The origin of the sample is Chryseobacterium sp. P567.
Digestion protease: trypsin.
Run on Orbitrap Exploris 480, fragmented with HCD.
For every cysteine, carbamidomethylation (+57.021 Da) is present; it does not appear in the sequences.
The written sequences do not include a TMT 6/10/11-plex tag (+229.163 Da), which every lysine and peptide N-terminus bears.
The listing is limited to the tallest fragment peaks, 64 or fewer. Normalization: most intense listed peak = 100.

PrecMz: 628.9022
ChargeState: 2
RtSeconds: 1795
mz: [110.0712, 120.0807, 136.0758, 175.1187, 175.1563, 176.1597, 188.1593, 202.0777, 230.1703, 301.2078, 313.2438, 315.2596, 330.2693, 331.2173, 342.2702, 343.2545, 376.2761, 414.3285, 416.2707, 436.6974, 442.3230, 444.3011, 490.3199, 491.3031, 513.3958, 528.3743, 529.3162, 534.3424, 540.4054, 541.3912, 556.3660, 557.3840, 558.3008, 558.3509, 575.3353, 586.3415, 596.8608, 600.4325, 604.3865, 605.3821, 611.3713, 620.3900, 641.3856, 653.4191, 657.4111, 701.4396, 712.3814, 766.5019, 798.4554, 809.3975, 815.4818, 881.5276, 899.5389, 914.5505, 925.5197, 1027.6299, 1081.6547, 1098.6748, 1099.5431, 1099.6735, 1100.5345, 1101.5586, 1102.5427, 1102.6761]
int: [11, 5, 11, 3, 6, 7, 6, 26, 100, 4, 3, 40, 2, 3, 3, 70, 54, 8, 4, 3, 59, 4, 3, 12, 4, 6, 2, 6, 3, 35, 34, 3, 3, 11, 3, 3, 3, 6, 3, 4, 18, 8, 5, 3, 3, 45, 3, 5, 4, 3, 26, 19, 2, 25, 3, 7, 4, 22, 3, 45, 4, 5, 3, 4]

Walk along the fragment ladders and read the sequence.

At charge 2+, a precursor m/z of 628.9022 gives a neutral mass of 1255.790 Da.

y-ion series, C-terminus onward, starting at 19.018 (water plus a proton):
y1 376.2761: +357.2583 = K(+229.16)
y2 491.3031: +115.0270 = D
y3 604.3865: +113.0834 = L/I
y4 701.4396: +97.0531 = P
y5 815.4818: +114.0422 = N
y6 914.5505: +99.0687 = V
From the final y ion to the full peptide (MH+): 342.25 = L/I with the terminal +229.16

Take a proton (1.007) as the start and read the b series from the N-terminus:
b1 343.2545: +342.2472 = L/I with the terminal +229.16
b2 442.3230: +99.0685 = V
b3 556.3660: +114.0430 = N
b4 653.4191: +97.0531 = P
b5 766.5019: +113.0828 = L/I
b6 881.5276: +115.0257 = D
Subtract the last b ion from the whole peptide (MH+, less water): 357.26 = K(+229.16)

matched_peptide = IVNPIDK; calculated_mass = 1255.791 Da. These steps cannot tell L from I.

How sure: 98%
Identified fragments:
m/z 230.1703: whole tag
m/z 343.2545: b(1)
m/z 442.3230: b(2)
m/z 376.2761: y(1)
m/z 701.4396: y(4)
m/z 315.2596: a(1)
m/z 556.3660: b(3)
m/z 815.4818: y(5)
m/z 914.5505: y(6)
m/z 881.5276: b(6)
m/z 491.3031: y(2)
m/z 620.3900: p-NH3(2+)
m/z 414.3285: a(2)
m/z 528.3743: a(3)
m/z 766.5019: b(5)
m/z 798.4554: y(5)-NH3
m/z 604.3865: y(3)
m/z 653.4191: b(4)